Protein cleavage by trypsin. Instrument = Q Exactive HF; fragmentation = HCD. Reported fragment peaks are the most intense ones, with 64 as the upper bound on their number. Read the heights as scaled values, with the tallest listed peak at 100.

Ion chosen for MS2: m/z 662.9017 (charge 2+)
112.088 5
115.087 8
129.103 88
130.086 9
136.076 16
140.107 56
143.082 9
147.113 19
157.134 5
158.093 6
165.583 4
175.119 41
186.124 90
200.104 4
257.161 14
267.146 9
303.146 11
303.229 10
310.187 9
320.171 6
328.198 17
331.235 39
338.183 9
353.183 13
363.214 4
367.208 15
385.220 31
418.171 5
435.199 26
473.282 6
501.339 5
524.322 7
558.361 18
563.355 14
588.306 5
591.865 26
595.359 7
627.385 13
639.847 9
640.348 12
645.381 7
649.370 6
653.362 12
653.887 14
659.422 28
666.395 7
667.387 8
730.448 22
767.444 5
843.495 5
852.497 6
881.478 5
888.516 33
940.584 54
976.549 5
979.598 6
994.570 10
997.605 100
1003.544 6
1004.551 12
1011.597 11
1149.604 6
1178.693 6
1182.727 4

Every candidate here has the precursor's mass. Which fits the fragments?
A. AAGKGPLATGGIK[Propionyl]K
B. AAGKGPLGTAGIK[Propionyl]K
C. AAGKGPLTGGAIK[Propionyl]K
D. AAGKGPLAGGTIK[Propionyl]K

The answer is A, AAGKGPLATGGIK[Propionyl]K. Number of matched b and y ions: 21 for A, 18 for B, 17 for C and 18 for D.

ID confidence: 0.90
What each peak is:
997.605  y10
186.124  GK internal
129.103  y1-H2O
940.584  y9
331.235  y2
385.220  b5
591.865  y12 2+
730.448  y7
147.113  y1
558.361  y5
328.198  b4
367.208  b5-H2O
563.355  y11 2+
257.161  AGK internal
627.385  y13 2+
994.570  b12
130.086  y1-NH3
143.082  b2
310.187  b4-H2O
115.087  a2
666.395  b8
595.359  b7
979.598  y10-H2O
1178.693  b13
649.370  b8-NH3
881.478  b11
501.339  y4
767.444  b9
1182.727  y12
200.104  b3